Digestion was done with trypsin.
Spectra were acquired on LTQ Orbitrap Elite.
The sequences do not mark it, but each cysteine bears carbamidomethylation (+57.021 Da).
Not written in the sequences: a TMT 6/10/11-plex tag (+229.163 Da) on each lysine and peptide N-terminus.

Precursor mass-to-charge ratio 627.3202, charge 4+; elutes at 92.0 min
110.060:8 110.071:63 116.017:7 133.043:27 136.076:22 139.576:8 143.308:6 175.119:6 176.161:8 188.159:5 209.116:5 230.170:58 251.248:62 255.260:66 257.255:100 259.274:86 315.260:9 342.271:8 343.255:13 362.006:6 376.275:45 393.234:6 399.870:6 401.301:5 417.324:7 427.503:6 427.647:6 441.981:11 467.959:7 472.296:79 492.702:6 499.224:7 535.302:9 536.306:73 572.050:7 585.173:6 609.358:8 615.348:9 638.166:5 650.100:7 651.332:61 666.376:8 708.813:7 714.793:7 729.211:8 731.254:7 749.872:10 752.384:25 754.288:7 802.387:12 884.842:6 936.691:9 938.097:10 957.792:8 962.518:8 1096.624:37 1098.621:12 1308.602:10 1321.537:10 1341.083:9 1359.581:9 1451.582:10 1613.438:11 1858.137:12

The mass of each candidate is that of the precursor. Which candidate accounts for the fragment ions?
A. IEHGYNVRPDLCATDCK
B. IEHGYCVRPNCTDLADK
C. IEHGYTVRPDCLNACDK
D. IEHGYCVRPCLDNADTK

Candidate A: IEHGYNVRPDLCATDCK.

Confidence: firm, 99%
Labelled peaks: 110.071 = immonium H, 133.043 = immonium C(cam), 136.076 = immonium Y, 230.170 = whole tag, 315.260 = a1, 343.255 = b1, 376.275 = y1, 472.296 = b2, 536.306 = y2, 609.358 = b3, 651.332 = y3, 666.376 = b4, 752.384 = y4, 1308.602 = y9